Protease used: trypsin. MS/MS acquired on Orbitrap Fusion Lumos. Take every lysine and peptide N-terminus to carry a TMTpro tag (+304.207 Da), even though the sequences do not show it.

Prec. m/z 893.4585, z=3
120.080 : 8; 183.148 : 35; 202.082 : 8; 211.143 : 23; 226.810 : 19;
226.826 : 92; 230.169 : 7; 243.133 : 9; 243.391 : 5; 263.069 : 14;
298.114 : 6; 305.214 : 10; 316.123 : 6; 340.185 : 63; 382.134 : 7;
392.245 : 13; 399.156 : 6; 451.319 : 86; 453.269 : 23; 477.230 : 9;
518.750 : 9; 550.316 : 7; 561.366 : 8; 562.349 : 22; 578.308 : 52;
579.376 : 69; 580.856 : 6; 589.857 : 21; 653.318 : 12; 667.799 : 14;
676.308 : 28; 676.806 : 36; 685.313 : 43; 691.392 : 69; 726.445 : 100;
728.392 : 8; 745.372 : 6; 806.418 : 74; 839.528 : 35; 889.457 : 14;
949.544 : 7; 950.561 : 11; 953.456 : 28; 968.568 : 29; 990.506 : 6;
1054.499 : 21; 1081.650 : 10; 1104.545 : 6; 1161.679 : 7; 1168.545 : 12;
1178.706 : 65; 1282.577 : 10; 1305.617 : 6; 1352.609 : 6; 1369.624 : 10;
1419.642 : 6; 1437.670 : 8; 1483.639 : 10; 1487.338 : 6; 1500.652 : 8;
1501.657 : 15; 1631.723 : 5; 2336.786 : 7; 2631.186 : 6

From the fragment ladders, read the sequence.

The precursor at m/z 893.4585, charge 3+, has a neutral mass of 2677.354 Da.

y series, read from the C-terminus, beginning at water plus a proton (19.018):
y1 451.319: +432.301 = K(+304.21)
y2 579.376: +128.057 = Q
y3 726.445: +147.069 = F
y4 839.528: +113.083 = L/I
y5 968.568: +129.040 = E
y6 1081.650: +113.082 = L/I
y7 1178.706: +97.056 = P
From the last y ion to the intact peptide (MH+): 1499.65 = a stretch of undetermined residues

Beginning at a proton (1.007), read the b ions from the N-terminus:
b1 392.245: +391.238 = S with the terminal +304.21
b(n) 578.308: +186.063 = a mass that would fit W, or A + D, or E + G
b(n) 691.392: +113.084 = L/I
b(n) 806.418: +115.026 = D
b(n) 953.456: +147.038 = M(+15.99)
b(n) 1054.499: +101.043 = T
b(n) 1168.545: +114.046 = N
b(n) 1282.577: +114.032 = N
b(n) 1369.624: +87.047 = S
b(n) 1500.652: +131.028 = M

These singly charged ions give only part of the sequence: S[gap 186.063]LDM[Oxidation]TNNSMPLELFQK. L = Leu or Ile.

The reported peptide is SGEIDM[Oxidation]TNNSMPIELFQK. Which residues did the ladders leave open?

GE accounts for the 186.063 gap (calc. 186.064).
Peptide mass: 2677.359 Da (calculated).

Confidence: secure, 99%
Matched peaks:
120.080: immonium F
183.148: int(PI-CO)
202.082: int(NS)
211.143: int(PI)
243.133: int(EI)
263.069: int(DM[Oxidation])
298.114: int(NNS-H2O)
305.214: intact tag
316.123: int(NNS)
340.185: int(PIE)
392.245: b1
451.319: y1
453.269: int(PIEL)
550.316: a3
561.366: y2-H2O
562.349: y2-NH3
578.308: b3
579.376: y2
580.856: y7-H2O++
589.857: y7++
691.392: b4
726.445: y3
728.392: int(PIELFQ)
806.418: b5
839.528: y4
889.457: b6-CH4SO
950.561: y5-H2O
953.456: b6
968.568: y5
990.506: b7-CH4SO
1054.499: b7
1081.650: y6
1104.545: b8-CH4SO
1161.679: y7-NH3
1168.545: b8
1178.706: y7
1282.577: b9
1305.617: b10-CH4SO
1369.624: b10
1483.639: b11-NH3
1500.652: b11
1501.657: b11 13C